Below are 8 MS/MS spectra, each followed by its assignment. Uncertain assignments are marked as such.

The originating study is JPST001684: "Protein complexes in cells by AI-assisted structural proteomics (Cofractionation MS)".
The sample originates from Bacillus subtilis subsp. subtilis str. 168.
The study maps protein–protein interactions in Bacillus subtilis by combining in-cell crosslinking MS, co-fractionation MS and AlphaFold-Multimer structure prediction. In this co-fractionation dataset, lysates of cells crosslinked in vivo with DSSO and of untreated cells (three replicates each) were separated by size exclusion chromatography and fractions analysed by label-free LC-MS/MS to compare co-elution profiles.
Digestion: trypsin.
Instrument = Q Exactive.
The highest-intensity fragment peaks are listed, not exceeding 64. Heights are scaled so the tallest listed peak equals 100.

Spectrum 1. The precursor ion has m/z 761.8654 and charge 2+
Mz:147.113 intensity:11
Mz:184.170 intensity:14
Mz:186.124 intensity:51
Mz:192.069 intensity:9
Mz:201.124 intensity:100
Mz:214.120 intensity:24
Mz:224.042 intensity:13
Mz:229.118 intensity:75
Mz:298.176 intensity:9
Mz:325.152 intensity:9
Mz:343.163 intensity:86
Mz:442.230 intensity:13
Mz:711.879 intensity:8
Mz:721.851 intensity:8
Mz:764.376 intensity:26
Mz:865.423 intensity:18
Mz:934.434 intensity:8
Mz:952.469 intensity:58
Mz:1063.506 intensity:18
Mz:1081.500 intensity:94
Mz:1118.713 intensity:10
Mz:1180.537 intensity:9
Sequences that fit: unidentified

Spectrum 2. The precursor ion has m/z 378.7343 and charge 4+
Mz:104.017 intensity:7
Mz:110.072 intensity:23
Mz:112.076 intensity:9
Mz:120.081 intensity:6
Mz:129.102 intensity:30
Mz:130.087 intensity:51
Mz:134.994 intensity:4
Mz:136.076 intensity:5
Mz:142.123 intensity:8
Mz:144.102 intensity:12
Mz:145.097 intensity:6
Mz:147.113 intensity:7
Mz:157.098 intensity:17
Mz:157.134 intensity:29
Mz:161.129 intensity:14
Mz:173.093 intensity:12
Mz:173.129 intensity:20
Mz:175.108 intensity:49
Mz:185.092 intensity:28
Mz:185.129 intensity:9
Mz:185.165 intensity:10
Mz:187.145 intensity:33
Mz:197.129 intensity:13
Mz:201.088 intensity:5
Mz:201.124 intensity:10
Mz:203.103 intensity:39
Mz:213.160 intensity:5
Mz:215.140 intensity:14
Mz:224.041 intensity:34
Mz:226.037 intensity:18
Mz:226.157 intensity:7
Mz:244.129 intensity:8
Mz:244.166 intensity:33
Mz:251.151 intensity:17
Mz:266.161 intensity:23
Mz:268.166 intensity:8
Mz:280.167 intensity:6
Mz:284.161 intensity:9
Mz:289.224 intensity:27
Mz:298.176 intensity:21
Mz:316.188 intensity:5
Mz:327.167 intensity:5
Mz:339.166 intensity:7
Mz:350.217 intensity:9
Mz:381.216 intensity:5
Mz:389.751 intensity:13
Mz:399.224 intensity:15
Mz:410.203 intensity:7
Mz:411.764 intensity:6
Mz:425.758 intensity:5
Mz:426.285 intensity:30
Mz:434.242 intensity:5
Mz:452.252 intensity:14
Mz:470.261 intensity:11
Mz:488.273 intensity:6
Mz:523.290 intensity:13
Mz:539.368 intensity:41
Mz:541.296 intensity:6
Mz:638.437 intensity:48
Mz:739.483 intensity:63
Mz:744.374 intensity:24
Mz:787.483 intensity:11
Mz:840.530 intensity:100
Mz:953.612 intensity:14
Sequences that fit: {"TTLTAAITTVLHK[+14.0157]K": "85%", "TTLTAAITTVLHKK[+14.0157]": "5%"}
The peaks do not settle the modification site.
Modifications: methylation on K13
Formula: C68H122N18O20
Annotation for the first candidate:
Mz:104.017 intensity:7 ann:n/a
Mz:110.072 intensity:23 ann:Imm-H
Mz:112.076 intensity:9 ann:n/a
Mz:120.081 intensity:6 ann:n/a
Mz:129.102 intensity:30 ann:y1-H2O
Mz:130.087 intensity:51 ann:y1-NH3
Mz:134.994 intensity:4 ann:n/a
Mz:136.076 intensity:5 ann:n/a
Mz:142.123 intensity:8 ann:n/a
Mz:144.102 intensity:12 ann:n/a
Mz:145.097 intensity:6 ann:int. TA-CO
Mz:147.113 intensity:7 ann:y1
Mz:157.098 intensity:17 ann:n/a
Mz:157.134 intensity:29 ann:int. AI-CO
Mz:161.129 intensity:14 ann:n/a
Mz:173.093 intensity:12 ann:int. TA
Mz:173.129 intensity:20 ann:int. TV-CO
Mz:175.108 intensity:49 ann:a2
Mz:185.092 intensity:28 ann:b2-H2O
Mz:185.129 intensity:9 ann:int. AI
Mz:185.165 intensity:10 ann:int. VL-CO
Mz:187.145 intensity:33 ann:int. TL-CO
Mz:197.129 intensity:13 ann:int. TL-H2O
Mz:201.088 intensity:5 ann:n/a
Mz:201.124 intensity:10 ann:int. TV
Mz:203.103 intensity:39 ann:b2
Mz:213.160 intensity:5 ann:int. VL
Mz:215.140 intensity:14 ann:int. TL
Mz:224.041 intensity:34 ann:n/a
Mz:226.037 intensity:18 ann:n/a
Mz:226.157 intensity:7 ann:n/a
Mz:244.129 intensity:8 ann:int. TAA
Mz:244.166 intensity:33 ann:n/a
Mz:251.151 intensity:17 ann:int. LH
Mz:266.161 intensity:23 ann:n/a
Mz:268.166 intensity:8 ann:n/a
Mz:280.167 intensity:6 ann:n/a
Mz:284.161 intensity:9 ann:n/a
Mz:289.224 intensity:27 ann:y2
Mz:298.176 intensity:21 ann:b3-H2O
Mz:316.188 intensity:5 ann:b3
Mz:327.167 intensity:5 ann:n/a
Mz:339.166 intensity:7 ann:n/a
Mz:350.217 intensity:9 ann:int. VLH
Mz:381.216 intensity:5 ann:n/a
Mz:389.751 intensity:13 ann:n/a
Mz:399.224 intensity:15 ann:b4-H2O
Mz:410.203 intensity:7 ann:n/a
Mz:411.764 intensity:6 ann:y7-H2O(2+)
Mz:425.758 intensity:5 ann:n/a
Mz:426.285 intensity:30 ann:y3
Mz:434.242 intensity:5 ann:n/a
Mz:452.252 intensity:14 ann:n/a
Mz:470.261 intensity:11 ann:b5-H2O
Mz:488.273 intensity:6 ann:b5
Mz:523.290 intensity:13 ann:n/a
Mz:539.368 intensity:41 ann:y4
Mz:541.296 intensity:6 ann:b6-H2O
Mz:638.437 intensity:48 ann:y5
Mz:739.483 intensity:63 ann:y6
Mz:744.374 intensity:24 ann:n/a
Mz:787.483 intensity:11 ann:n/a
Mz:840.530 intensity:100 ann:y7
Mz:953.612 intensity:14 ann:y8

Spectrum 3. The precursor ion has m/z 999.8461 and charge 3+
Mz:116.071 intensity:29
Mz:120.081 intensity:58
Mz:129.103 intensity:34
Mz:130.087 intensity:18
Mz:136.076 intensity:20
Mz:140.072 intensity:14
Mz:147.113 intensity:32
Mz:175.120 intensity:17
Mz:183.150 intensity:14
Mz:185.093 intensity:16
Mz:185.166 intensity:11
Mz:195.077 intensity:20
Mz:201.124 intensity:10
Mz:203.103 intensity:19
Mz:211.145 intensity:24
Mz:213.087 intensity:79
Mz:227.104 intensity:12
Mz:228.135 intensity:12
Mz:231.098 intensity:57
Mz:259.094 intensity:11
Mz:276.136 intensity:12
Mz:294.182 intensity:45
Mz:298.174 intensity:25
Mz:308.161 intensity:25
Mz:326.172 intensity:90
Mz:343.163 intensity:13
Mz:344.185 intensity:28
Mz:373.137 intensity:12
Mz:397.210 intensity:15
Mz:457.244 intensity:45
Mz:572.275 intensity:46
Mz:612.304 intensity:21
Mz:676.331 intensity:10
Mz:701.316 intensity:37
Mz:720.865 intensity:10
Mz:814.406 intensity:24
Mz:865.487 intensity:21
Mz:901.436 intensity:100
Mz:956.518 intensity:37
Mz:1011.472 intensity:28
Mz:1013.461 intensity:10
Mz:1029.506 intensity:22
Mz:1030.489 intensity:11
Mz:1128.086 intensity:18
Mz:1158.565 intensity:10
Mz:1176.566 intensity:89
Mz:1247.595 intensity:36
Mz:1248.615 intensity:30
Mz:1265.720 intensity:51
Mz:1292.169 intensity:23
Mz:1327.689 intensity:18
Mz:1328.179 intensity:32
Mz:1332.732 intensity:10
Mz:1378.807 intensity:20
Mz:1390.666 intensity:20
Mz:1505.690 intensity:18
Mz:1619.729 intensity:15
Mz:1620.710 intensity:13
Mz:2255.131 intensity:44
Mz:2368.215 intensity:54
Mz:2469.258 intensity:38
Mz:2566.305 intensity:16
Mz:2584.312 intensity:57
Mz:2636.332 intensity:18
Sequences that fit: {"ETIANTLGRPLVLNDE[+14.0157]AFQSIEDYFK": "80%", "ETIANTLGRPLVLND[+14.0157]EAFQSIEDYFK": "10%"}
The peaks do not settle the modification site.
Annotation for the first candidate:
Mz:116.071 intensity:29 ann:n/a
Mz:120.081 intensity:58 ann:Imm-F
Mz:129.103 intensity:34 ann:y1-H2O
Mz:130.087 intensity:18 ann:y1-NH3
Mz:136.076 intensity:20 ann:Imm-Y
Mz:140.072 intensity:14 ann:n/a
Mz:147.113 intensity:32 ann:y1
Mz:175.120 intensity:17 ann:n/a
Mz:183.150 intensity:14 ann:int. PL-CO
Mz:185.093 intensity:16 ann:n/a
Mz:185.166 intensity:11 ann:n/a
Mz:195.077 intensity:20 ann:n/a
Mz:201.124 intensity:10 ann:int. SI
Mz:203.103 intensity:19 ann:a2
Mz:211.145 intensity:24 ann:int. PL
Mz:213.087 intensity:79 ann:b2-H2O
Mz:227.104 intensity:12 ann:n/a
Mz:228.135 intensity:12 ann:int. LN
Mz:231.098 intensity:57 ann:b2
Mz:259.094 intensity:11 ann:int. DE[+14.0157]
Mz:276.136 intensity:12 ann:int. FQ
Mz:294.182 intensity:45 ann:y2
Mz:298.174 intensity:25 ann:n/a
Mz:308.161 intensity:25 ann:n/a
Mz:326.172 intensity:90 ann:b3-H2O
Mz:343.163 intensity:13 ann:int. LND
Mz:344.185 intensity:28 ann:b3
Mz:373.137 intensity:12 ann:int. NDE[+14.0157]
Mz:397.210 intensity:15 ann:b4-H2O
Mz:457.244 intensity:45 ann:y3
Mz:572.275 intensity:46 ann:y4
Mz:612.304 intensity:21 ann:b6-H2O
Mz:676.331 intensity:10 ann:n/a
Mz:701.316 intensity:37 ann:y5
Mz:720.865 intensity:10 ann:n/a
Mz:814.406 intensity:24 ann:y6
Mz:865.487 intensity:21 ann:n/a
Mz:901.436 intensity:100 ann:y7
Mz:956.518 intensity:37 ann:b9
Mz:1011.472 intensity:28 ann:y8-H2O
Mz:1013.461 intensity:10 ann:n/a
Mz:1029.506 intensity:22 ann:y8
Mz:1030.489 intensity:11 ann:n/a
Mz:1128.086 intensity:18 ann:y19(2+)
Mz:1158.565 intensity:10 ann:y9-H2O
Mz:1176.566 intensity:89 ann:y9
Mz:1247.595 intensity:36 ann:y10
Mz:1248.615 intensity:30 ann:n/a
Mz:1265.720 intensity:51 ann:b12
Mz:1292.169 intensity:23 ann:y22(2+)
Mz:1327.689 intensity:18 ann:y23(2+)
Mz:1328.179 intensity:32 ann:n/a
Mz:1332.732 intensity:10 ann:n/a
Mz:1378.807 intensity:20 ann:b13
Mz:1390.666 intensity:20 ann:y11
Mz:1505.690 intensity:18 ann:y12
Mz:1619.729 intensity:15 ann:y13
Mz:1620.710 intensity:13 ann:n/a
Mz:2255.131 intensity:44 ann:y19
Mz:2368.215 intensity:54 ann:y20
Mz:2469.258 intensity:38 ann:y21
Mz:2566.305 intensity:16 ann:y22-NH3
Mz:2584.312 intensity:57 ann:n/a
Mz:2636.332 intensity:18 ann:y23-H2O

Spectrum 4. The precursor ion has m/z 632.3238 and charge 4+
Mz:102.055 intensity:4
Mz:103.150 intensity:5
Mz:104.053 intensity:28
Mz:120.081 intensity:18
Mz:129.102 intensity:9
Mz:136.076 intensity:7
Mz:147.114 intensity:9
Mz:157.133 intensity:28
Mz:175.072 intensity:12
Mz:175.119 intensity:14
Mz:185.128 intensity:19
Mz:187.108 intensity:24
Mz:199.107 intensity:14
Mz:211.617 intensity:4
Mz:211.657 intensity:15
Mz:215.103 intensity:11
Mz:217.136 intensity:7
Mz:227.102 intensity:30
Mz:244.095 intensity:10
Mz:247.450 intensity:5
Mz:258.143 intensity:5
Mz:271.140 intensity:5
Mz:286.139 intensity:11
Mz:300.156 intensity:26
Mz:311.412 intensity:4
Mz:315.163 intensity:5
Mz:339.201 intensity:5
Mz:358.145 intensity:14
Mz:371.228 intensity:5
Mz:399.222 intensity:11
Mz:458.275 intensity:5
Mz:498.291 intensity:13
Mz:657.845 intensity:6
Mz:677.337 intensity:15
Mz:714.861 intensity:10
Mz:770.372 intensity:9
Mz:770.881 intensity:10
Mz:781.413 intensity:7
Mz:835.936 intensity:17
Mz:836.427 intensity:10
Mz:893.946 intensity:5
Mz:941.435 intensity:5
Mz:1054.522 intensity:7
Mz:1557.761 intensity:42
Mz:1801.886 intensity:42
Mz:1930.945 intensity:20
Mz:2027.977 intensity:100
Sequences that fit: {"LADVVPEMIENLFNHEERLEK as its M+1 isotope": "99%"}
Modifications: none
Formula: C111H177N29O36S
Annotation:
Mz:102.055 intensity:4 ann:Imm-E
Mz:103.150 intensity:5 ann:n/a
Mz:104.053 intensity:28 ann:Imm-M
Mz:120.081 intensity:18 ann:Imm-F
Mz:129.102 intensity:9 ann:y1-H2O
Mz:136.076 intensity:7 ann:n/a
Mz:147.114 intensity:9 ann:y1
Mz:157.133 intensity:28 ann:a2
Mz:175.072 intensity:12 ann:n/a
Mz:175.119 intensity:14 ann:n/a
Mz:185.128 intensity:19 ann:b2
Mz:187.108 intensity:24 ann:int. DV-CO
Mz:199.107 intensity:14 ann:int. PE-CO
Mz:211.617 intensity:4 ann:n/a
Mz:211.657 intensity:15 ann:n/a
Mz:215.103 intensity:11 ann:int. DV
Mz:217.136 intensity:7 ann:n/a
Mz:227.102 intensity:30 ann:int. PE
Mz:244.095 intensity:10 ann:n/a
Mz:247.450 intensity:5 ann:n/a
Mz:258.143 intensity:5 ann:y2-H2O
Mz:271.140 intensity:5 ann:n/a
Mz:286.139 intensity:11 ann:int. ADV
Mz:300.156 intensity:26 ann:b3
Mz:311.412 intensity:4 ann:n/a
Mz:315.163 intensity:5 ann:n/a
Mz:339.201 intensity:5 ann:n/a
Mz:358.145 intensity:14 ann:int. PEM
Mz:371.228 intensity:5 ann:y3-H2O
Mz:399.222 intensity:11 ann:b4
Mz:458.275 intensity:5 ann:n/a
Mz:498.291 intensity:13 ann:b5
Mz:657.845 intensity:6 ann:y10(2+)
Mz:677.337 intensity:15 ann:n/a
Mz:714.861 intensity:10 ann:y11(2+)
Mz:770.372 intensity:9 ann:y12-H2O(2+)
Mz:770.881 intensity:10 ann:y12-NH3(2+)
Mz:781.413 intensity:7 ann:n/a
Mz:835.936 intensity:17 ann:y13(2+)
Mz:836.427 intensity:10 ann:n/a
Mz:893.946 intensity:5 ann:n/a
Mz:941.435 intensity:5 ann:n/a
Mz:1054.522 intensity:7 ann:y8
Mz:1557.761 intensity:42 ann:y12
Mz:1801.886 intensity:42 ann:y14
Mz:1930.945 intensity:20 ann:y15
Mz:2027.977 intensity:100 ann:y16

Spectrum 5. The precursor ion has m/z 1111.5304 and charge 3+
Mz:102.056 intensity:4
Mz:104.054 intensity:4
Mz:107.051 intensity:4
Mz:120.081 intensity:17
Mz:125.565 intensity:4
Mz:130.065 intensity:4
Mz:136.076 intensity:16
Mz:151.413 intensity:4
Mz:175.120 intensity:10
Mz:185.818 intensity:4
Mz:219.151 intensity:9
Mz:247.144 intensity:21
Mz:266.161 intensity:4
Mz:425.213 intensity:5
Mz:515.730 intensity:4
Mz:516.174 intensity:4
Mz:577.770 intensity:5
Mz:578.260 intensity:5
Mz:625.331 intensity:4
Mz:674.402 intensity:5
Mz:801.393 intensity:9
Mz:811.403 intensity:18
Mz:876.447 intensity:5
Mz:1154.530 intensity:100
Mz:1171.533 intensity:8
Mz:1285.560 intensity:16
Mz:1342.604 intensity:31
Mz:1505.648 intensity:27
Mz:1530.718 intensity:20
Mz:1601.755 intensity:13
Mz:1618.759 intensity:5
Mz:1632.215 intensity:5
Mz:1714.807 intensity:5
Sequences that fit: {"VFIASRPEWEEADAILYGMPMDWTVSYR": "90%"}
Modifications: none
Formula: C153H222N36O44S2
Annotation:
Mz:102.056 intensity:4 ann:Imm-E
Mz:104.054 intensity:4 ann:Imm-M
Mz:107.051 intensity:4 ann:n/a
Mz:120.081 intensity:17 ann:Imm-F
Mz:125.565 intensity:4 ann:n/a
Mz:130.065 intensity:4 ann:n/a
Mz:136.076 intensity:16 ann:Imm-Y
Mz:151.413 intensity:4 ann:n/a
Mz:175.120 intensity:10 ann:y1
Mz:185.818 intensity:4 ann:n/a
Mz:219.151 intensity:9 ann:a2
Mz:247.144 intensity:21 ann:b2
Mz:266.161 intensity:4 ann:n/a
Mz:425.213 intensity:5 ann:y3
Mz:515.730 intensity:4 ann:n/a
Mz:516.174 intensity:4 ann:n/a
Mz:577.770 intensity:5 ann:y9(2+)
Mz:578.260 intensity:5 ann:n/a
Mz:625.331 intensity:4 ann:y5
Mz:674.402 intensity:5 ann:b6
Mz:801.393 intensity:9 ann:b14(2+)
Mz:811.403 intensity:18 ann:y6
Mz:876.447 intensity:5 ann:n/a
Mz:1154.530 intensity:100 ann:y9
Mz:1171.533 intensity:8 ann:n/a
Mz:1285.560 intensity:16 ann:y10
Mz:1342.604 intensity:31 ann:y11
Mz:1505.648 intensity:27 ann:y12
Mz:1530.718 intensity:20 ann:b13
Mz:1601.755 intensity:13 ann:b14
Mz:1618.759 intensity:5 ann:y13
Mz:1632.215 intensity:5 ann:n/a
Mz:1714.807 intensity:5 ann:y14-NH3

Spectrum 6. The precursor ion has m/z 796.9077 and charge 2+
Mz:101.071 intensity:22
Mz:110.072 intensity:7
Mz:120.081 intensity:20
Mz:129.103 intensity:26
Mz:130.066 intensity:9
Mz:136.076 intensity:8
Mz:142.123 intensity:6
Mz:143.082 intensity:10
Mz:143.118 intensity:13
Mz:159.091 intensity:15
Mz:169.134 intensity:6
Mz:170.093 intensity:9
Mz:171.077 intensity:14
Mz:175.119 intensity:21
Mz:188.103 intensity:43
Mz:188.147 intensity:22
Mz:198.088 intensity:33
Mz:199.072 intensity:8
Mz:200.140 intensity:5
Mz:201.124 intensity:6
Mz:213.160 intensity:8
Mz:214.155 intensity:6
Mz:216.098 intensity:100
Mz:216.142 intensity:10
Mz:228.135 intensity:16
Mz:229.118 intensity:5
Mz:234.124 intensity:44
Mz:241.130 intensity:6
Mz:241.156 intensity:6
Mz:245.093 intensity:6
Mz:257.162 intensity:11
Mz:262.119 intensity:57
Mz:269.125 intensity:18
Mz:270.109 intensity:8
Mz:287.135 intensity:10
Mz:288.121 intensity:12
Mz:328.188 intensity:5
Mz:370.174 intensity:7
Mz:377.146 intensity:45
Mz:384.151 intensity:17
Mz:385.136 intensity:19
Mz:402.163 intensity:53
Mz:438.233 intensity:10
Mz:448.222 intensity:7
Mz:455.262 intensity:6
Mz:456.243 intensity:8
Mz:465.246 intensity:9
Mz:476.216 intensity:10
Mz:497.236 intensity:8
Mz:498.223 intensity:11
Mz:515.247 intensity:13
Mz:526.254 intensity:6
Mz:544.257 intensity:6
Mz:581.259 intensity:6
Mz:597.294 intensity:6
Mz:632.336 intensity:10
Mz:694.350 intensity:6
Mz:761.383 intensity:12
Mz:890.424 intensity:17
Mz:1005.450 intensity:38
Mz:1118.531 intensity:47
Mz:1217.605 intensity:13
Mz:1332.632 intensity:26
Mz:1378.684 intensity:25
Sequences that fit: {"TVIASLDEKNTENR as its M+3 isotope": "60%", "anything else": "40%"}
Annotation:
Mz:101.071 intensity:22 ann:n/a
Mz:110.072 intensity:7 ann:n/a
Mz:120.081 intensity:20 ann:n/a
Mz:129.103 intensity:26 ann:n/a
Mz:130.066 intensity:9 ann:n/a
Mz:136.076 intensity:8 ann:n/a
Mz:142.123 intensity:6 ann:n/a
Mz:143.082 intensity:10 ann:n/a
Mz:143.118 intensity:13 ann:n/a
Mz:159.091 intensity:15 ann:n/a
Mz:169.134 intensity:6 ann:n/a
Mz:170.093 intensity:9 ann:n/a
Mz:171.077 intensity:14 ann:n/a
Mz:175.119 intensity:21 ann:y1
Mz:188.103 intensity:43 ann:n/a
Mz:188.147 intensity:22 ann:n/a
Mz:198.088 intensity:33 ann:n/a
Mz:199.072 intensity:8 ann:n/a
Mz:200.140 intensity:5 ann:n/a
Mz:201.124 intensity:6 ann:b2
Mz:213.160 intensity:8 ann:n/a
Mz:214.155 intensity:6 ann:n/a
Mz:216.098 intensity:100 ann:n/a
Mz:216.142 intensity:10 ann:n/a
Mz:228.135 intensity:16 ann:n/a
Mz:229.118 intensity:5 ann:n/a
Mz:234.124 intensity:44 ann:n/a
Mz:241.130 intensity:6 ann:n/a
Mz:241.156 intensity:6 ann:n/a
Mz:245.093 intensity:6 ann:n/a
Mz:257.162 intensity:11 ann:n/a
Mz:262.119 intensity:57 ann:n/a
Mz:269.125 intensity:18 ann:n/a
Mz:270.109 intensity:8 ann:n/a
Mz:287.135 intensity:10 ann:n/a
Mz:288.121 intensity:12 ann:n/a
Mz:328.188 intensity:5 ann:n/a
Mz:370.174 intensity:7 ann:n/a
Mz:377.146 intensity:45 ann:n/a
Mz:384.151 intensity:17 ann:n/a
Mz:385.136 intensity:19 ann:n/a
Mz:402.163 intensity:53 ann:n/a
Mz:438.233 intensity:10 ann:n/a
Mz:448.222 intensity:7 ann:n/a
Mz:455.262 intensity:6 ann:n/a
Mz:456.243 intensity:8 ann:n/a
Mz:465.246 intensity:9 ann:n/a
Mz:476.216 intensity:10 ann:n/a
Mz:497.236 intensity:8 ann:n/a
Mz:498.223 intensity:11 ann:n/a
Mz:515.247 intensity:13 ann:n/a
Mz:526.254 intensity:6 ann:n/a
Mz:544.257 intensity:6 ann:n/a
Mz:581.259 intensity:6 ann:n/a
Mz:597.294 intensity:6 ann:n/a
Mz:632.336 intensity:10 ann:n/a
Mz:694.350 intensity:6 ann:n/a
Mz:761.383 intensity:12 ann:y6
Mz:890.424 intensity:17 ann:y7
Mz:1005.450 intensity:38 ann:y8
Mz:1118.531 intensity:47 ann:y9
Mz:1217.605 intensity:13 ann:n/a
Mz:1332.632 intensity:26 ann:n/a
Mz:1378.684 intensity:25 ann:n/a

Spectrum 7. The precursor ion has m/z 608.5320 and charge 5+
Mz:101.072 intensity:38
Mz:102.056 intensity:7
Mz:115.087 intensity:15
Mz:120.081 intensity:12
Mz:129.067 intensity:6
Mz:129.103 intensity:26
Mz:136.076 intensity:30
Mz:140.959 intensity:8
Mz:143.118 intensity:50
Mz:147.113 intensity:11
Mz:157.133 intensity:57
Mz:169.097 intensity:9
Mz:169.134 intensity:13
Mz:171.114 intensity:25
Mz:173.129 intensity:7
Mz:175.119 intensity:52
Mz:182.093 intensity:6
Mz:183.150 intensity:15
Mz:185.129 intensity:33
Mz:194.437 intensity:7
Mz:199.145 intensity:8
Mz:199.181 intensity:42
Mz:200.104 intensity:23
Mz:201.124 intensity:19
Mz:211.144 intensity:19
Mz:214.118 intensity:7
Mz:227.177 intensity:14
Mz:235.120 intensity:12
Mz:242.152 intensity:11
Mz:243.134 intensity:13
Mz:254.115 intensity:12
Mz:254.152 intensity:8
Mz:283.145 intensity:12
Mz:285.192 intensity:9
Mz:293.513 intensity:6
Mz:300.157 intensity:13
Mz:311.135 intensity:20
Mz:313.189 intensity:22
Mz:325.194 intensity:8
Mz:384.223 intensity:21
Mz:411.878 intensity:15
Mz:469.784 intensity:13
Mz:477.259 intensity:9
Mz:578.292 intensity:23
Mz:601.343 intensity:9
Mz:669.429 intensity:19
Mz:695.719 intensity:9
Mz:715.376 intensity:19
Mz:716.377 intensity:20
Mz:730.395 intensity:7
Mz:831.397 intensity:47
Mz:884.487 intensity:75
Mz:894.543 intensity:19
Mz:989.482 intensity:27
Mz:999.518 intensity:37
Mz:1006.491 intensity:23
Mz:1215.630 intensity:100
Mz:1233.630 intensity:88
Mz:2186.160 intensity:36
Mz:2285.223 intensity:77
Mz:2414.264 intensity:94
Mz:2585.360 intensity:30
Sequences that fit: {"ALQAAGLEVTAIRDVTPVPHN[+0.9840]GC[+71.0371]RPPKR": "85%", "anything else": "15%"}
Annotation:
Mz:101.072 intensity:38 ann:Imm-Q
Mz:102.056 intensity:7 ann:Imm-E
Mz:115.087 intensity:15 ann:n/a
Mz:120.081 intensity:12 ann:n/a
Mz:129.067 intensity:6 ann:int. AG
Mz:129.103 intensity:26 ann:n/a
Mz:136.076 intensity:30 ann:n/a
Mz:140.959 intensity:8 ann:n/a
Mz:143.118 intensity:50 ann:int. GL-CO
Mz:147.113 intensity:11 ann:n/a
Mz:157.133 intensity:57 ann:a2
Mz:169.097 intensity:9 ann:n/a
Mz:169.134 intensity:13 ann:n/a
Mz:171.114 intensity:25 ann:int. GL
Mz:173.129 intensity:7 ann:int. VT-CO
Mz:175.119 intensity:52 ann:y1
Mz:182.093 intensity:6 ann:n/a
Mz:183.150 intensity:15 ann:n/a
Mz:185.129 intensity:33 ann:b2
Mz:194.437 intensity:7 ann:n/a
Mz:199.145 intensity:8 ann:n/a
Mz:199.181 intensity:42 ann:n/a
Mz:200.104 intensity:23 ann:int. QA
Mz:201.124 intensity:19 ann:int. VT
Mz:211.144 intensity:19 ann:n/a
Mz:214.118 intensity:7 ann:n/a
Mz:227.177 intensity:14 ann:n/a
Mz:235.120 intensity:12 ann:int. PH
Mz:242.152 intensity:11 ann:int. LQ
Mz:243.134 intensity:13 ann:int. LE
Mz:254.115 intensity:12 ann:n/a
Mz:254.152 intensity:8 ann:n/a
Mz:283.145 intensity:12 ann:n/a
Mz:285.192 intensity:9 ann:a3
Mz:293.513 intensity:6 ann:n/a
Mz:300.157 intensity:13 ann:int. GLE
Mz:311.135 intensity:20 ann:n/a
Mz:313.189 intensity:22 ann:b3
Mz:325.194 intensity:8 ann:n/a
Mz:384.223 intensity:21 ann:b4
Mz:411.878 intensity:15 ann:y10(3+)
Mz:469.784 intensity:13 ann:n/a
Mz:477.259 intensity:9 ann:y12(3+)
Mz:578.292 intensity:23 ann:n/a
Mz:601.343 intensity:9 ann:n/a
Mz:669.429 intensity:19 ann:n/a
Mz:695.719 intensity:9 ann:y18(3+)
Mz:715.376 intensity:19 ann:y12(2+)
Mz:716.377 intensity:20 ann:n/a
Mz:730.395 intensity:7 ann:n/a
Mz:831.397 intensity:47 ann:n/a
Mz:884.487 intensity:75 ann:y7
Mz:894.543 intensity:19 ann:n/a
Mz:989.482 intensity:27 ann:n/a
Mz:999.518 intensity:37 ann:y8
Mz:1006.491 intensity:23 ann:n/a
Mz:1215.630 intensity:100 ann:n/a
Mz:1233.630 intensity:88 ann:y10
Mz:2186.160 intensity:36 ann:y19
Mz:2285.223 intensity:77 ann:y20
Mz:2414.264 intensity:94 ann:y21
Mz:2585.360 intensity:30 ann:n/a

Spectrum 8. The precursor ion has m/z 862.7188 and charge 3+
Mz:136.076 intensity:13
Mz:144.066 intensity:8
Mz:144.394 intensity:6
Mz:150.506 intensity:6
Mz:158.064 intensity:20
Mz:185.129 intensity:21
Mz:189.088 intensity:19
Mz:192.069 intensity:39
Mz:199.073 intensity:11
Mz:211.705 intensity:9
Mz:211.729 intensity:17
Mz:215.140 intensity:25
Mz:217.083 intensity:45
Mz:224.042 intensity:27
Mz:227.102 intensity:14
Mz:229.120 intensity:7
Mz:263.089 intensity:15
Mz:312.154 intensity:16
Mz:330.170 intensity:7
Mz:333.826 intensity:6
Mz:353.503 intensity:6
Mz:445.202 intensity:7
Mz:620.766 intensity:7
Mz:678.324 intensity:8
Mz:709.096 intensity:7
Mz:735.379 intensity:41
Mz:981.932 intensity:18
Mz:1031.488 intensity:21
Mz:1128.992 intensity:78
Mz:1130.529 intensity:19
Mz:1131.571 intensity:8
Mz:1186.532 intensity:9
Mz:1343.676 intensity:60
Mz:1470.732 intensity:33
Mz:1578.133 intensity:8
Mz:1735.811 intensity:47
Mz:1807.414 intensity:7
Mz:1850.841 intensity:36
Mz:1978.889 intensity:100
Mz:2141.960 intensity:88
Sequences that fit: {"DTIDYQDNYDGSEREPVVMPSR": "45%", "DTIDYQDNYDGAEREPVVM[+15.9949]PSR": "40%"}
Annotation for the first candidate:
Mz:136.076 intensity:13 ann:Imm-Y
Mz:144.066 intensity:8 ann:n/a
Mz:144.394 intensity:6 ann:n/a
Mz:150.506 intensity:6 ann:n/a
Mz:158.064 intensity:20 ann:n/a
Mz:185.129 intensity:21 ann:n/a
Mz:189.088 intensity:19 ann:a2
Mz:192.069 intensity:39 ann:n/a
Mz:199.073 intensity:11 ann:b2-H2O
Mz:211.705 intensity:9 ann:n/a
Mz:211.729 intensity:17 ann:n/a
Mz:215.140 intensity:25 ann:int. TI
Mz:217.083 intensity:45 ann:b2
Mz:224.042 intensity:27 ann:n/a
Mz:227.102 intensity:14 ann:int. EP
Mz:229.120 intensity:7 ann:int. ID
Mz:263.089 intensity:15 ann:n/a
Mz:312.154 intensity:16 ann:b3-H2O
Mz:330.170 intensity:7 ann:b3
Mz:333.826 intensity:6 ann:n/a
Mz:353.503 intensity:6 ann:n/a
Mz:445.202 intensity:7 ann:b4
Mz:620.766 intensity:7 ann:n/a
Mz:678.324 intensity:8 ann:n/a
Mz:709.096 intensity:7 ann:n/a
Mz:735.379 intensity:41 ann:n/a
Mz:981.932 intensity:18 ann:n/a
Mz:1031.488 intensity:21 ann:n/a
Mz:1128.992 intensity:78 ann:y19(2+)
Mz:1130.529 intensity:19 ann:n/a
Mz:1131.571 intensity:8 ann:n/a
Mz:1186.532 intensity:9 ann:n/a
Mz:1343.676 intensity:60 ann:y12
Mz:1470.732 intensity:33 ann:n/a
Mz:1578.133 intensity:8 ann:n/a
Mz:1735.811 intensity:47 ann:y15
Mz:1807.414 intensity:7 ann:n/a
Mz:1850.841 intensity:36 ann:y16
Mz:1978.889 intensity:100 ann:y17
Mz:2141.960 intensity:88 ann:y18